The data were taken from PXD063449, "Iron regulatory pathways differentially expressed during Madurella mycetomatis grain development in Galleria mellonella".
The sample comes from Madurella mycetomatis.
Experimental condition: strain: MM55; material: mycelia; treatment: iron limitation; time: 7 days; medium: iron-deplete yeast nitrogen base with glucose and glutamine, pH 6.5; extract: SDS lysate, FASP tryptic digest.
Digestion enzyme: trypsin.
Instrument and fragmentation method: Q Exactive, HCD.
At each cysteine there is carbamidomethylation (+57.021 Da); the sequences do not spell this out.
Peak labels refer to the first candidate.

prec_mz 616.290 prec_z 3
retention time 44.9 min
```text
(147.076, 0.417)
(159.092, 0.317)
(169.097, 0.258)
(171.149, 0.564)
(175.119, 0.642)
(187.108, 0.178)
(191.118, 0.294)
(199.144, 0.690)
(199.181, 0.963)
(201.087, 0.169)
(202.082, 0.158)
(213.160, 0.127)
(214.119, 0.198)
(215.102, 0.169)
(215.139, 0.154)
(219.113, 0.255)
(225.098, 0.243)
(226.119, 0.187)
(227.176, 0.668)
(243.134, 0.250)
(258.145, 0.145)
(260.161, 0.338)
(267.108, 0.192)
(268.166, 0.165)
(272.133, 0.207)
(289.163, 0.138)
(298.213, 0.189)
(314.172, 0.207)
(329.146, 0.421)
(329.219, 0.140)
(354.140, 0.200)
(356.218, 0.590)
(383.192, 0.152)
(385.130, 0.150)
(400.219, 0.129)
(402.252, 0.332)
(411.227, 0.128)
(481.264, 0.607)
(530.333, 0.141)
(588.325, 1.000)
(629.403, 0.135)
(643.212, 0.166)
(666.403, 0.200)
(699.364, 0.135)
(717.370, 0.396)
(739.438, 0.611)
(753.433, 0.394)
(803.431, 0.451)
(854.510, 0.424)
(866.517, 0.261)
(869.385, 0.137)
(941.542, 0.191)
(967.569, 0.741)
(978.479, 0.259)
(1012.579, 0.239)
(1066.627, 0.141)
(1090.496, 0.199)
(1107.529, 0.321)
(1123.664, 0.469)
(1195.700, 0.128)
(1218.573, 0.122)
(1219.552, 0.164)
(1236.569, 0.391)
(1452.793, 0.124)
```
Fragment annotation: 159.09 (immonium W), 175.12 (y1), 199.18 (a2), 227.18 (b2), 272.13 (y2-NH3), 289.16 (y2), 354.14 (internal-SHE), 385.13 (internal-CSH), 402.25 (y3), 588.33 (y4), 699.36 (y5-H2O), 717.37 (y5), 869.39 (b7), 978.48 (y7), 1090.50 (y8-NH3), 1107.53 (y8), 1218.57 (y9-H2O), 1219.55 (y9-NH3), 1236.57 (y9)
Peptide candidates:
1. ILCSHEENFEWLNR (prob. 0.99)
Share of listed intensity explained: 35%; Bonds covered: 9 of 13; Taxon: Madurella mycetomatis; Peptide ends: one end was not made by the enzyme; Residues the ladder does not order: C3-H5, N8-F9